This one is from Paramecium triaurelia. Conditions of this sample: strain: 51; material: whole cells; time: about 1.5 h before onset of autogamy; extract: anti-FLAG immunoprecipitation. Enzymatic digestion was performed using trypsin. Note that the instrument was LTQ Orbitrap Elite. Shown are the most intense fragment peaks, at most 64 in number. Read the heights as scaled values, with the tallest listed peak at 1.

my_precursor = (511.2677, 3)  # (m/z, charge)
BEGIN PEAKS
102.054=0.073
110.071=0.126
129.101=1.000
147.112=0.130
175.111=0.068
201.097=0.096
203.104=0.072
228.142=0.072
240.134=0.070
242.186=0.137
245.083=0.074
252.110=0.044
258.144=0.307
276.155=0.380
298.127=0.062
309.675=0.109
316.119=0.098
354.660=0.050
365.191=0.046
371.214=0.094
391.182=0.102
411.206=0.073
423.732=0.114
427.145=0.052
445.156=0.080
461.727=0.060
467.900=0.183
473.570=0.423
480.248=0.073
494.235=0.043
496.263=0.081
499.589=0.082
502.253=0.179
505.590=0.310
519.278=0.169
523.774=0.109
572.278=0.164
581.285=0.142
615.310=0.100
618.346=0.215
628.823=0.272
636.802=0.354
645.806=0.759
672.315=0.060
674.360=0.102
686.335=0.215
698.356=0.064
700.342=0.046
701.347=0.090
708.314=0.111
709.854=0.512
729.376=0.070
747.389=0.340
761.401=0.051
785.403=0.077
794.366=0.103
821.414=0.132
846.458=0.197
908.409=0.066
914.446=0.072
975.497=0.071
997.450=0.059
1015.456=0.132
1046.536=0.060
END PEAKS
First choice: LKEDAEVEVKDEK
ID confidence: secure, 99%
PTMs: none
Calculated mass: 1530.7777 Da
Error: +2.3 ppm
Cleavages seen: 12 of 12
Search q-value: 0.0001
Residues whose order the peaks leave open: none
Peak annotations: 102.05 imm. E, 129.10 y1-18, 147.11 y1, 242.19 b2, 258.14 y2-18, 276.16 y2, 309.68 y5(2+), 365.19 y6-18(2+), 391.18 y3, 423.73 y7(2+), 445.16 int EDAE, 473.57 y12(3+), 502.25 y4-17, 505.59 precursor-17(3+), 519.28 y4, 523.77 y9(2+), 572.28 y10-18(2+), 581.29 y10(2+), 618.35 y5, 628.82 b11(2+), 636.80 y11-18(2+), 645.81 y11(2+), 686.34 b6, 701.35 y12-17(2+), 709.85 y12(2+), 729.38 y6-18, 747.39 y6, 785.40 b7, 846.46 y7, 914.45 b8, 975.50 y8, 1046.54 y9